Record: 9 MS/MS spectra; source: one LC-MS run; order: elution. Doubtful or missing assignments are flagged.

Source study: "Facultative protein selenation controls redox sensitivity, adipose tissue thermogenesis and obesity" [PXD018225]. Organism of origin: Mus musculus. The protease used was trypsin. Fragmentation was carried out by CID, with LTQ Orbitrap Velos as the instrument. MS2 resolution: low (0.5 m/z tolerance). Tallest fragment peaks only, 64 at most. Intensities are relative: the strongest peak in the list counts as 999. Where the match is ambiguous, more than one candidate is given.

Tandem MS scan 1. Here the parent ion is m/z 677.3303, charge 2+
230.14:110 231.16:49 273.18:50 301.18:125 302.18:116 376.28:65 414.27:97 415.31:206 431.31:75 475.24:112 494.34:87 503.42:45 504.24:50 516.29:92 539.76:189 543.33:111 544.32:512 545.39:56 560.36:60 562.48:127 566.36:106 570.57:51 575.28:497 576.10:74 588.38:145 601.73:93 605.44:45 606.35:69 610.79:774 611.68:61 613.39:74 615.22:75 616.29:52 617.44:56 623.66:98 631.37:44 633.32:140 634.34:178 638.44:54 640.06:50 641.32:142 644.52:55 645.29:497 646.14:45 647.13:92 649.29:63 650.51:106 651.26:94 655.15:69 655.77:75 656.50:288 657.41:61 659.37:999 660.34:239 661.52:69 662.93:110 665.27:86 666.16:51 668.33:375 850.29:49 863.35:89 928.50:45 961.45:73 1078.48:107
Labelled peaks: nothing assigned
Peptide: no peptide assigned

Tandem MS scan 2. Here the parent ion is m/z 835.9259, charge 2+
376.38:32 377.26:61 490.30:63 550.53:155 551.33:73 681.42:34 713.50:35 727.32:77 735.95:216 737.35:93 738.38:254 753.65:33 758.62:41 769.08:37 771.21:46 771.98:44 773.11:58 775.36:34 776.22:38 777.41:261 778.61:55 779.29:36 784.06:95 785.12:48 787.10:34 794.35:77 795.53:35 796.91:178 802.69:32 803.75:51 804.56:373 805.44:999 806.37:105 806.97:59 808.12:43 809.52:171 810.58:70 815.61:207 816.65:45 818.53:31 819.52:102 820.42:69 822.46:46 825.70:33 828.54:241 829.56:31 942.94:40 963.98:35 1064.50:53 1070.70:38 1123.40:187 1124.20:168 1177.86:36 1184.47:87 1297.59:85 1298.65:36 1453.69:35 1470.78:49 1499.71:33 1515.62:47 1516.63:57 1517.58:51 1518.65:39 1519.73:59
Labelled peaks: nothing assigned
Peptide: not identified

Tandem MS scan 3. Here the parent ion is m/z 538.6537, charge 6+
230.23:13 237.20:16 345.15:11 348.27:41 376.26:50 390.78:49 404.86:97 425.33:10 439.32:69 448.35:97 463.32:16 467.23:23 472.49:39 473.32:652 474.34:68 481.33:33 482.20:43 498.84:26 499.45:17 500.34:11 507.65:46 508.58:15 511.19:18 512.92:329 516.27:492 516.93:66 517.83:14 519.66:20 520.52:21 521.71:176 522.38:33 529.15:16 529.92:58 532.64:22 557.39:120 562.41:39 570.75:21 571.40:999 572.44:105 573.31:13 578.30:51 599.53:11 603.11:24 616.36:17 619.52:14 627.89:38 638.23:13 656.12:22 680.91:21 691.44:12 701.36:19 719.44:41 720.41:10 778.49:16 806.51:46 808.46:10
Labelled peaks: nothing assigned
Peptide: no reliable match

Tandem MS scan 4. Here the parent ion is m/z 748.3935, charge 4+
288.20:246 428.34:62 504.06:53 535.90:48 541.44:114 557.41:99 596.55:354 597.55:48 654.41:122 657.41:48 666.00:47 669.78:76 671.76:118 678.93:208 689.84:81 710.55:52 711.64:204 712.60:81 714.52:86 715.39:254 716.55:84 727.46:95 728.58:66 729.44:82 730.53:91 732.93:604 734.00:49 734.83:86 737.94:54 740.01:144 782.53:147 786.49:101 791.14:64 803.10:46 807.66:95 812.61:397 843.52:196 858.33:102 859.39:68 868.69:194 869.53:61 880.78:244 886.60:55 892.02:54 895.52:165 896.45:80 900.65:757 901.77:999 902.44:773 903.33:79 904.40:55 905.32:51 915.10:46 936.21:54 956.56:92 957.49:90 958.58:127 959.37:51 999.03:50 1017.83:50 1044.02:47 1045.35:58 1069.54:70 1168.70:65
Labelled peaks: nothing assigned
Peptide: not identified

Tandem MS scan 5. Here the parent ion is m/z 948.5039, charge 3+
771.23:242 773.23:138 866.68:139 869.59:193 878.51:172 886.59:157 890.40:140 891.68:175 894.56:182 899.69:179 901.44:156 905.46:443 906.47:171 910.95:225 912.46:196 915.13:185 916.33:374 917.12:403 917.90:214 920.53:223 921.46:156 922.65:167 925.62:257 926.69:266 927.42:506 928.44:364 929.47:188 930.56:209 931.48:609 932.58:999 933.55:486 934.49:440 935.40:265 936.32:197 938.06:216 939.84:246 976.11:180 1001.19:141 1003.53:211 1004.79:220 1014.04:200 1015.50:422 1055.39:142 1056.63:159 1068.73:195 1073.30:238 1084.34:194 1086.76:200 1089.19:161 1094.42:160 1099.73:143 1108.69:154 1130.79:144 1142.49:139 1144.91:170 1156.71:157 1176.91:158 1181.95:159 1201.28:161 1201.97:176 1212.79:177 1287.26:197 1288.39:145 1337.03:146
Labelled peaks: nothing assigned
Peptide: not identified

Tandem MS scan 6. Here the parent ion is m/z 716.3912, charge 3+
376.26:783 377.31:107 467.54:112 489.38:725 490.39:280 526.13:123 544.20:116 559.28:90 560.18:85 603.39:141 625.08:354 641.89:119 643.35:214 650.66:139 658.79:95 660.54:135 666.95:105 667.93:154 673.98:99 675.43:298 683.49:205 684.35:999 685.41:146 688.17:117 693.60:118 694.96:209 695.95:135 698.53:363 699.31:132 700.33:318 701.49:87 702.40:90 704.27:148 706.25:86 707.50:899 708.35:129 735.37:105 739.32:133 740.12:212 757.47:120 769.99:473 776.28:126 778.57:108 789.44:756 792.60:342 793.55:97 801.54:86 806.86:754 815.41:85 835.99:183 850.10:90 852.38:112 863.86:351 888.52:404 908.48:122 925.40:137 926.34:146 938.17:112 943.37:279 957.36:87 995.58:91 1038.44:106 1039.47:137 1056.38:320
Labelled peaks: nothing assigned
Peptide: no confident match

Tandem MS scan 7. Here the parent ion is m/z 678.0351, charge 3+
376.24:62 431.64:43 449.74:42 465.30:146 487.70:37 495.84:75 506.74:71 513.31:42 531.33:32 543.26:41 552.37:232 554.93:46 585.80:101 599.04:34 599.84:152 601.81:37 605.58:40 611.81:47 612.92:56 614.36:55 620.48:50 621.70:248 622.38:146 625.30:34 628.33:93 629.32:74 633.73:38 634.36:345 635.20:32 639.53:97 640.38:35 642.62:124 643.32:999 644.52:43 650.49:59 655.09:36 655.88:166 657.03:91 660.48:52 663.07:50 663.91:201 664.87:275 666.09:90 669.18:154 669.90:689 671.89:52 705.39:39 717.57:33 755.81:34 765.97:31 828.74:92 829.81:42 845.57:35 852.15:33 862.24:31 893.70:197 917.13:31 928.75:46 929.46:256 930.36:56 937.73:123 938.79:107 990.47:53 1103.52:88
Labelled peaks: nothing assigned
Peptide: no confident match

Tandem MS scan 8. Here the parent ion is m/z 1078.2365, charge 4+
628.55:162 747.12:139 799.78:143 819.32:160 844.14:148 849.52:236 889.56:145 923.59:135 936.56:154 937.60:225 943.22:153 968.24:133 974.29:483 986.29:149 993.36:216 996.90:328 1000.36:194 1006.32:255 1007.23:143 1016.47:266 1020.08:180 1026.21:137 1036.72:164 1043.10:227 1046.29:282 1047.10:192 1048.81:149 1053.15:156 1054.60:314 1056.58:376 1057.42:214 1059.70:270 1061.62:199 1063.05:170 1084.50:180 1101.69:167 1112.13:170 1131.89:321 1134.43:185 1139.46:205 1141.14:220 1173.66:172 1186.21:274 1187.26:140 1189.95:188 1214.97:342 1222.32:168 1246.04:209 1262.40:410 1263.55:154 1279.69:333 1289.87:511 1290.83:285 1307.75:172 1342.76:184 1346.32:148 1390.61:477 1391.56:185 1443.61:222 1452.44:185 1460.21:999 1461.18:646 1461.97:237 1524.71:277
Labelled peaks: nothing assigned
Peptide: no peptide assigned

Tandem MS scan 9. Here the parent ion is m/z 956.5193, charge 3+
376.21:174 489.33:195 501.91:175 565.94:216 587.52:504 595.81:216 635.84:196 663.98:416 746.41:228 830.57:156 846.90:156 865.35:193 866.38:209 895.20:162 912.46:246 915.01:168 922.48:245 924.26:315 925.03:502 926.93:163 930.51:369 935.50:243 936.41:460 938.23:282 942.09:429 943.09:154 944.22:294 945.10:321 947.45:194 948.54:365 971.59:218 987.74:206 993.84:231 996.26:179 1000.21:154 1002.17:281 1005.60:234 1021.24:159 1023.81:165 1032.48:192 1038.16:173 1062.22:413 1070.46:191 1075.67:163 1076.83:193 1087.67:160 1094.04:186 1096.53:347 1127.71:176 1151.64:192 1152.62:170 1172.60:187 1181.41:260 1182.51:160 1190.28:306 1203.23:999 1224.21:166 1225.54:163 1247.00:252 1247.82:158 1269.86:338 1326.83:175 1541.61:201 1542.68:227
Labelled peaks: nothing assigned
Peptide: not identified